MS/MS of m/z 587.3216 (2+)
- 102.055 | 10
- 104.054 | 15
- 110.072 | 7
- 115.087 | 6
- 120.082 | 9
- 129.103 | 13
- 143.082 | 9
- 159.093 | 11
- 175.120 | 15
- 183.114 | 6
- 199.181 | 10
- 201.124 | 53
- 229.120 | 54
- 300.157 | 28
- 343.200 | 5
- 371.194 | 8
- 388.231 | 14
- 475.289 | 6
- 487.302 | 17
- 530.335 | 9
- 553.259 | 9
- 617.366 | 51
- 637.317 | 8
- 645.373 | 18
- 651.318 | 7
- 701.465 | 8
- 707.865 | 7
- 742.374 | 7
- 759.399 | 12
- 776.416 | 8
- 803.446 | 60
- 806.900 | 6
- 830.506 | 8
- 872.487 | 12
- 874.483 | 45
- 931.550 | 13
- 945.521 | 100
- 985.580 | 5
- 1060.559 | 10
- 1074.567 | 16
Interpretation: VEAAWSELLR
Conf.: 0.99
Competing matches: none found
Modified residues: none; Calculated mass: 1172.6190 Da; Precursor mass error: +8.2 ppm; Backbone bonds with an ion: 7 of 9; Protein match: DNA polymerase I (polA, A0A8S0WPX1); Location: 489-498; Order not shown by the fragments: E7-L9
What each peak is:
102.055,E immonium
159.093,W immonium
175.120,y1
201.124,a2
229.120,b2
300.157,b3
371.194,b4
530.335,y4
617.366,y5
803.446,y6
874.483,y7
945.521,y8
1074.567,y9
Likely interfering peptide: AAVTEIISALGK (2+, m/z 586.85): b2 143.082, b4 343.200, y5 475.289, y8 830.506, y9 931.550

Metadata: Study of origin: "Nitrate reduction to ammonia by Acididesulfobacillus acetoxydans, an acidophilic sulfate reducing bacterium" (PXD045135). The sample was taken from Acididesulfobacillus acetoxydans. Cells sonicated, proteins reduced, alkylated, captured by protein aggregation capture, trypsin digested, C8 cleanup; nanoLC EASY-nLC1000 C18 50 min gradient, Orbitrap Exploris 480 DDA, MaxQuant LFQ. The protein sample was treated with trypsin for digestion. Which instrument and fragmentation? Orbitrap Exploris 480 and HCD.